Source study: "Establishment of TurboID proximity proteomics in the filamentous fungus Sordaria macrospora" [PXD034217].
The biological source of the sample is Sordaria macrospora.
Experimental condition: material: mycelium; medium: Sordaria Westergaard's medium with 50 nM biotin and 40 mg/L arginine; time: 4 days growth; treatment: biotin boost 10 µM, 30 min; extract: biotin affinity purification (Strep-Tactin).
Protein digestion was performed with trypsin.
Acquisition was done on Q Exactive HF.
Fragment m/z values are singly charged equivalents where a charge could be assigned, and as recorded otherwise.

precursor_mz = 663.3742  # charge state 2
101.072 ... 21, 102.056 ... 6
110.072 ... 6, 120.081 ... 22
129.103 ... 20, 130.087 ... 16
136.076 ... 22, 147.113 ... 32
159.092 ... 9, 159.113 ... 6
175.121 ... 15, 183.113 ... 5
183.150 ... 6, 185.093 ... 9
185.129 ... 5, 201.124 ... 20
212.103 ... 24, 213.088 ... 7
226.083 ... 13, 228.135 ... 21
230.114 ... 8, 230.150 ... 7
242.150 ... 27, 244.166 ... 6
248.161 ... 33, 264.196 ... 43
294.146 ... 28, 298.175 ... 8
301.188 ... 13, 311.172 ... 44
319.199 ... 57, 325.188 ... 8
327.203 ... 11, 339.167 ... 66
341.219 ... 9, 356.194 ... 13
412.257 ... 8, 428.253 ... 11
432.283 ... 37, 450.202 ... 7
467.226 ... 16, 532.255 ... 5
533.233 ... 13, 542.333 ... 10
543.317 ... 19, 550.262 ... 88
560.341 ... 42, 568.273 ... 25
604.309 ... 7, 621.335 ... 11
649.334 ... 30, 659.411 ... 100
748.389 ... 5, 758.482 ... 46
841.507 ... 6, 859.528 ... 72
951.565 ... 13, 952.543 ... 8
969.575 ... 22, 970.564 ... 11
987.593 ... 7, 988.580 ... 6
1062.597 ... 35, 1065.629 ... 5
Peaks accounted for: 147.113 = y1 +K; 248.161 = y2 +T; 319.199 = y3 +A; 432.283 = y4 +I; 560.341 = y5 +Q; 659.411 = y6 +V; 758.482 = y7 +V; 859.528 = y8 +T; 987.593 = y9 +Q; 226.083 = b2 +[Gln->pyro-Glu]-QN; 339.167 = b3 +L; 467.226 = b4 +Q; 568.273 = b5 +T; 129.103 = y1-H2O; 130.087 = y1-NH3; 230.150 = y2-H2O; 301.188 = y3-H2O; 542.333 = y5-H2O; 543.317 = y5-NH3; 969.575 = y9-H2O; 970.564 = y9-NH3; 450.202 = b4-NH3; 550.262 = b5-H2O; 649.334 = b6-H2O; 311.172 = a3; 183.113 = int(TV-H2O); 185.129 = int(IA); 201.124 = int(TV); 212.103 = int(QT-H2O); 228.135 = int(NL); 230.114 = int(QT); 242.150 = int(LQ); 327.203 = int(VVQ); 341.219 = int(VQI); 356.194 = int(NLQ); 412.257 = int(VQIA); 428.253 = int(QTVV); 101.072 = imm(Q)
First choice: [Gln->pyro-Glu]-QNLQTVVQIATK
Posterior probability: 99%
PTMs: cyclisation to pyroglutamate on the N-terminus
Calculated monoisotopic mass: 1324.7351 Da
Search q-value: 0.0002
From protein: Clathrin heavy chain (SMACR_05963, A0A8S8ZQY1)
Protein positions: 684-695
Organism: Sordaria macrospora
Neutral mass: 1324.734 Da